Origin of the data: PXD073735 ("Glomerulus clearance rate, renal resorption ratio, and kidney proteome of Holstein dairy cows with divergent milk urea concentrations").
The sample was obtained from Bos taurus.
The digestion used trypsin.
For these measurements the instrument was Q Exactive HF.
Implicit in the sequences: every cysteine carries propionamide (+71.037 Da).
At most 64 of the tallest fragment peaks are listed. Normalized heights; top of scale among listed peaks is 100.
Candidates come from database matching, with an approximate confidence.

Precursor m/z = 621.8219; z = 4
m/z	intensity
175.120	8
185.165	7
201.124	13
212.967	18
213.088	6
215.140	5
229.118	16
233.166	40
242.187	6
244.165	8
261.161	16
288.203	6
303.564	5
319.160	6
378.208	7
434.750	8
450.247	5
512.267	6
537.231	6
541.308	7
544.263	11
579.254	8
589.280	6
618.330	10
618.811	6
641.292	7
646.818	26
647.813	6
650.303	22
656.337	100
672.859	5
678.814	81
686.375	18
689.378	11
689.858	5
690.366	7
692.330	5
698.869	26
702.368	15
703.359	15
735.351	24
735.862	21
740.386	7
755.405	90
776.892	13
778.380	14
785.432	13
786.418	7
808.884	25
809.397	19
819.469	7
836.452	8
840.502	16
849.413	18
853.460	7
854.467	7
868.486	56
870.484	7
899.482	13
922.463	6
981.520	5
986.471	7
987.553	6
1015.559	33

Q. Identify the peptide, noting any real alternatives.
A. RLAAEDVIFIGPDTHAIQAM(ox)GDK
Estimated probability: 0.99

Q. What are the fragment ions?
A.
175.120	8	?
185.165	7	?
201.124	13	?
212.967	18	?
213.088	6	int PD
215.140	5	?
229.118	16	?
233.166	40	int IF-CO
242.187	6	?
244.165	8	?
261.161	16	int IF
288.203	6	?
303.564	5	?
319.160	6	y3
378.208	7	b7^2
434.750	8	b8^2
450.247	5	int HAIQ
512.267	6	y10-CH4SO^2
537.231	6	y5
541.308	7	b5
544.263	11	y10^2
579.254	8	?
589.280	6	?
618.330	10	?
618.811	6	?
641.292	7	y12-H2O^2
646.818	26	y13-CH4SO^2
647.813	6	?
650.303	22	y12^2
656.337	100	b6
672.859	5	?
678.814	81	y13^2
686.375	18	?
689.378	11	?
689.858	5	?
690.366	7	b13-H2O^2
692.330	5	?
698.869	26	?
702.368	15	?
703.359	15	y14-CH4SO^2
735.351	24	y14^2
735.862	21	?
740.386	7	?
755.405	90	b7
776.892	13	y15-CH4SO^2
778.380	14	y7
785.432	13	?
786.418	7	?
808.884	25	y15^2
809.397	19	?
819.469	7	?
836.452	8	?
840.502	16	?
849.413	18	y8
853.460	7	?
854.467	7	?
868.486	56	b8
870.484	7	?
899.482	13	?
922.463	6	?
981.520	5	?
986.471	7	y9
987.553	6	?
1015.559	33	b9